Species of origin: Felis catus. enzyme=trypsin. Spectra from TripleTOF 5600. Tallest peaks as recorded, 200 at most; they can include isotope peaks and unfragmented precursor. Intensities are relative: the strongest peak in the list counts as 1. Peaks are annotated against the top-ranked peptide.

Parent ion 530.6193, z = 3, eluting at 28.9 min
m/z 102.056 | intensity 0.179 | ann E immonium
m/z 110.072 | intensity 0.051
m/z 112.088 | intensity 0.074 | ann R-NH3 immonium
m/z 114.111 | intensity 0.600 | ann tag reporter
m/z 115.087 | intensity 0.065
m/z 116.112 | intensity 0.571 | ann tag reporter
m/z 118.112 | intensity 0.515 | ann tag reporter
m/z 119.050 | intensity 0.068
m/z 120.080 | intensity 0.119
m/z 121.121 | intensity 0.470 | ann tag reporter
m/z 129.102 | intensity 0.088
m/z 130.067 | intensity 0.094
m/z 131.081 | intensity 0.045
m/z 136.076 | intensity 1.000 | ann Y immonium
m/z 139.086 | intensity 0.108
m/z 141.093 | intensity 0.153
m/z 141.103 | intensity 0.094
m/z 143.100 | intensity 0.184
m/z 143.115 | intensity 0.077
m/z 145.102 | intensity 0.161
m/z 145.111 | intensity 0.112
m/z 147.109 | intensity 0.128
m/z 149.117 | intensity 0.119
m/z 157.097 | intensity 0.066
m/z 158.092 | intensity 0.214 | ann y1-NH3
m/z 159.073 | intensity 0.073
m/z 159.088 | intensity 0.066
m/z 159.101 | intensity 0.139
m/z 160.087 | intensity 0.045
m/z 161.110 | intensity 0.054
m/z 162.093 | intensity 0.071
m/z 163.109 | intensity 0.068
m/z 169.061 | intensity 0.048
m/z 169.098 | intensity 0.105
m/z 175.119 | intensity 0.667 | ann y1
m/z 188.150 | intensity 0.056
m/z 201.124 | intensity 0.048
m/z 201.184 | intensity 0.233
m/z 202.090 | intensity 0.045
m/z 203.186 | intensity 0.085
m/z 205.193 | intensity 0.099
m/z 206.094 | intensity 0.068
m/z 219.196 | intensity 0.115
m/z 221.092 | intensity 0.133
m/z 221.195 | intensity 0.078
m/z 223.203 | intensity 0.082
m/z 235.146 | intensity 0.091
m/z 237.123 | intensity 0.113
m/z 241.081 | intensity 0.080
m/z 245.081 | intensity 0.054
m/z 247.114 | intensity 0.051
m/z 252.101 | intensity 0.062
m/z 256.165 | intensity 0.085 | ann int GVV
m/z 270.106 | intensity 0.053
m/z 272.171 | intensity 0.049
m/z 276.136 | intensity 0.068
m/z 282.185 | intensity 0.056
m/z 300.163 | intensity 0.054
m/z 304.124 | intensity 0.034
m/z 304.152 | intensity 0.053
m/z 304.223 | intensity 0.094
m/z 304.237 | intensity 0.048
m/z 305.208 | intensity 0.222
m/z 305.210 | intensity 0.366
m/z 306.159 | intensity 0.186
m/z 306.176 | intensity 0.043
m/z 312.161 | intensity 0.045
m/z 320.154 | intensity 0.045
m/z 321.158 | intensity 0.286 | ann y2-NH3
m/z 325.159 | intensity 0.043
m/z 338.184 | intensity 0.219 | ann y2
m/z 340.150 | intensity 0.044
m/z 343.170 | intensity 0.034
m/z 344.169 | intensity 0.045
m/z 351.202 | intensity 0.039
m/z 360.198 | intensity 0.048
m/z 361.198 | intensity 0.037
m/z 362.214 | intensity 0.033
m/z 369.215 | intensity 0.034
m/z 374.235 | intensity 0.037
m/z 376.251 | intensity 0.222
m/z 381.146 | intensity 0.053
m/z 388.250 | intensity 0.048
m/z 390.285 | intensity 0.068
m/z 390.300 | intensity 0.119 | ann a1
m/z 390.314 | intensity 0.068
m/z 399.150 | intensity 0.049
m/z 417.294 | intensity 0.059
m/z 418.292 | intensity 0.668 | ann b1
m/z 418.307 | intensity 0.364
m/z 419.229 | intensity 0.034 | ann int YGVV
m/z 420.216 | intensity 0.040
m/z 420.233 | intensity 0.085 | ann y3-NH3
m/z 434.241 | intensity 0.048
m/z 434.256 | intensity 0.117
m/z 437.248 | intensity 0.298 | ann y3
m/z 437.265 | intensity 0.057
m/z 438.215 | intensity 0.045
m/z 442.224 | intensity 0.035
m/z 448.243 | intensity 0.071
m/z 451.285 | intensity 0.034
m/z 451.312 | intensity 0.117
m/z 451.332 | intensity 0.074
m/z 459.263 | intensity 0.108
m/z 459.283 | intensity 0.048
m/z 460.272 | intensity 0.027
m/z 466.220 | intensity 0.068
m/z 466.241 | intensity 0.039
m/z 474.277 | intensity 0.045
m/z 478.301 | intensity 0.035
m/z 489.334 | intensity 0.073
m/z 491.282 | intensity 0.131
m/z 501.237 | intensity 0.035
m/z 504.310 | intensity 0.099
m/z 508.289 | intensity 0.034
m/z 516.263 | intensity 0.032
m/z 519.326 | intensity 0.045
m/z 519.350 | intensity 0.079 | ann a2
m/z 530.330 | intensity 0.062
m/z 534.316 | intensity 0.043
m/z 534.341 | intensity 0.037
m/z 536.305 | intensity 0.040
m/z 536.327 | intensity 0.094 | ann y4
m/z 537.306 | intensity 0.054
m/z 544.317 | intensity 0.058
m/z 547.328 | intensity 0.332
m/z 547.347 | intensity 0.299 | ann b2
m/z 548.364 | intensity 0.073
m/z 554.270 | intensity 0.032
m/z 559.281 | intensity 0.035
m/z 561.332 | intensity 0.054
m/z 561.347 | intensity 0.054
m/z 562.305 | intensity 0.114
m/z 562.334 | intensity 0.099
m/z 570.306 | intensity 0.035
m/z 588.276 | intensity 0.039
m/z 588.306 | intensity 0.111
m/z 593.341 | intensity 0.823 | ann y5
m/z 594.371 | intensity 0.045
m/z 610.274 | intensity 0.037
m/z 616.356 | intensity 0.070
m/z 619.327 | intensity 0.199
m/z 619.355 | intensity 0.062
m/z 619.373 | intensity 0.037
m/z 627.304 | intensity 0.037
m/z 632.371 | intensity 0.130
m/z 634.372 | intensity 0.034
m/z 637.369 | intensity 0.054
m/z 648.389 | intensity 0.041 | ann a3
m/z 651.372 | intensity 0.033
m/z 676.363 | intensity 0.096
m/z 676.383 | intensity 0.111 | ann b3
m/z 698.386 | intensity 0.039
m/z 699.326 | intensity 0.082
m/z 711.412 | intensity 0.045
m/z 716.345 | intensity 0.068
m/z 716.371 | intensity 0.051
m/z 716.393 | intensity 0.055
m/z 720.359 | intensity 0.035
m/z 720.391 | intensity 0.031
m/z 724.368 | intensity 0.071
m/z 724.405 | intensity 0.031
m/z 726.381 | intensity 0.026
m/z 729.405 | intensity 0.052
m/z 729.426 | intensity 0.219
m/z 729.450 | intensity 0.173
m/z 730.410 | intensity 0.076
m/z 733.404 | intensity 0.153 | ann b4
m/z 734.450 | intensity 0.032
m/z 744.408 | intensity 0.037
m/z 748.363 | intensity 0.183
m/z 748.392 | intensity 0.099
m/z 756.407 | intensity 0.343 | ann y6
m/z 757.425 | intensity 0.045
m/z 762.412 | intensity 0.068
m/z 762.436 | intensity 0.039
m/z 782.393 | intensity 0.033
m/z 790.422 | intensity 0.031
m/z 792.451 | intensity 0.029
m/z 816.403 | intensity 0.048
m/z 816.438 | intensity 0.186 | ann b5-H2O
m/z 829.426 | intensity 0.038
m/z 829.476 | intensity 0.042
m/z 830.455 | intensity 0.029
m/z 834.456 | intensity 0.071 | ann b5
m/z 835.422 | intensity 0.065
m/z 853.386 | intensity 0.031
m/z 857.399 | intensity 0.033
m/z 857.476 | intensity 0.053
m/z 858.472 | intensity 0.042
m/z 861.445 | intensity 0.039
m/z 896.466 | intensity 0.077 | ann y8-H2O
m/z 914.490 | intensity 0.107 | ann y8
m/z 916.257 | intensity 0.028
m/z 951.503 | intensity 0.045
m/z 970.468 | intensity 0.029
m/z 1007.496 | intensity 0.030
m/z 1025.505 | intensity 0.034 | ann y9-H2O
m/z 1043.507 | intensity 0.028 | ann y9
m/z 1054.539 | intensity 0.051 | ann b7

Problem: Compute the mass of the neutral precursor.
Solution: From (m/z − 1.00728) × 3 we get 1588.836 Da.

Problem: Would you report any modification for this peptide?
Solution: Yes; an iTRAQ 8-plex tag on the N-terminus.

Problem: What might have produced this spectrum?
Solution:
1. [iTRAQ8plex]-IEEGTYGVVYR	firm, 99%

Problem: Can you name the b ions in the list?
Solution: b1, b2, b3, b4, b5 and b7.

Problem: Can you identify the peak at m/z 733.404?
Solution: mz=733.404; ion=b4; description=the first 4 residues (IEEG), charge 1+

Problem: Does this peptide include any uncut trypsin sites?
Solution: No site was missed.

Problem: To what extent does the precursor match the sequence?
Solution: m/z calculated: 530.6207. Resulting error: -2.7 ppm.